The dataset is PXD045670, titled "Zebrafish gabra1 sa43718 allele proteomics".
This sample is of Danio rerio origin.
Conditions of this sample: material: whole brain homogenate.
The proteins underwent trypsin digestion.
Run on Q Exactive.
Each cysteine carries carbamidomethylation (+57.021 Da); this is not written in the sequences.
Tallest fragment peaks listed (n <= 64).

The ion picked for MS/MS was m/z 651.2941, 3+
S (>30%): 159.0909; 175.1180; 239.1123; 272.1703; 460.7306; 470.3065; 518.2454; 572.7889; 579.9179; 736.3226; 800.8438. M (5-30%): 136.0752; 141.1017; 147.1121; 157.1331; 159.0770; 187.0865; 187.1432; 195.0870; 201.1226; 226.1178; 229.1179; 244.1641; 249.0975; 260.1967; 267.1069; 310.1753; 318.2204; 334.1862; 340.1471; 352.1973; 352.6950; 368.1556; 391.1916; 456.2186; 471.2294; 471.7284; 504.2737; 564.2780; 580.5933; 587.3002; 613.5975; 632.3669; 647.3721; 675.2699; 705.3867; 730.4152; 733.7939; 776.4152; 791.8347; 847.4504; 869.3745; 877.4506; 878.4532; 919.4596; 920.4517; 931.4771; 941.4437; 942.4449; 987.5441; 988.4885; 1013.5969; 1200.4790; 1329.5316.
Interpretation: ITHEGYTDDSEFREPR - probable
PTMs: none; Theoretical neutral mass: 1950.8708 Da; Explained intensity: 41%; Backbone bonds with an ion: 9 of 15; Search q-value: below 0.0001; Species: Danio rerio; Observed mass: 1950.860 Da; Residues the ladder does not order: G5-D8, S10-E11, F12-E14
Marked peaks: y1 (175.1180); y2 (272.1703); y5(2+) (352.6950); y7 (920.4517); y7(2+) (460.7306); y8(2+) (518.2454); y12(2+) (736.3226); y13(2+) (800.8438); y14(2+) (869.3745); y14(3+) (579.9179); y15(3+) (613.5975); b3 (352.1973); y13-H2O(2+) (791.8347); b3-H2O (334.1862); a2 (187.1432); int. THE (368.1556); immonium Y (136.0752)